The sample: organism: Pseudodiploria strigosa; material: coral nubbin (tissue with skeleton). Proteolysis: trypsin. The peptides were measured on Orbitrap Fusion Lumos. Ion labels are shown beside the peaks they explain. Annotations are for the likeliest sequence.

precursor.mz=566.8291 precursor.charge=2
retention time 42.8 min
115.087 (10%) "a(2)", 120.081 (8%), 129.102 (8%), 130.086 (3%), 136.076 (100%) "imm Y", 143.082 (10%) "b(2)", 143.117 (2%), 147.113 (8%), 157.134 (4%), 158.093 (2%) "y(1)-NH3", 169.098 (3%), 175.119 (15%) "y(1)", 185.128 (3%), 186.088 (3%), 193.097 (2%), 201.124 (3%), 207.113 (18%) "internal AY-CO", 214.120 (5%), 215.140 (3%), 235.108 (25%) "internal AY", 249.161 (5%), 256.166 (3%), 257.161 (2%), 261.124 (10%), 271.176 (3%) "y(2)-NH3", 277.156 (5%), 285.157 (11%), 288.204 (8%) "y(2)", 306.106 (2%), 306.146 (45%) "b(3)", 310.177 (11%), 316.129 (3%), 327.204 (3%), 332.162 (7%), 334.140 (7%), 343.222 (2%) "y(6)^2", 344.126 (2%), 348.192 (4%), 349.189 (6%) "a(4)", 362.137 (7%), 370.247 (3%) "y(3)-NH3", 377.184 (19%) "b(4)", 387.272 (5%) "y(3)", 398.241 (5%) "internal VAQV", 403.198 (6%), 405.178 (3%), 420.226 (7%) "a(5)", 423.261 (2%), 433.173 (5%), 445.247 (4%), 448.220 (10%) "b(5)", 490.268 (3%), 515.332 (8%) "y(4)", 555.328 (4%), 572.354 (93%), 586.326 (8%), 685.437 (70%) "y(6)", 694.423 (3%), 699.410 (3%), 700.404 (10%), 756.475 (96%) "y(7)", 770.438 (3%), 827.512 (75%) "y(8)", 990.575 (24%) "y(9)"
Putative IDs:
1. AAYAAVAQVLR [99%]
Theoretical neutral mass: 1131.6400 Da; Error: +3.2 ppm; Share of listed intensity explained: 66%; Cleavages seen: 8 of 10; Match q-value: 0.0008; Residues the ladder does not order: V6-A7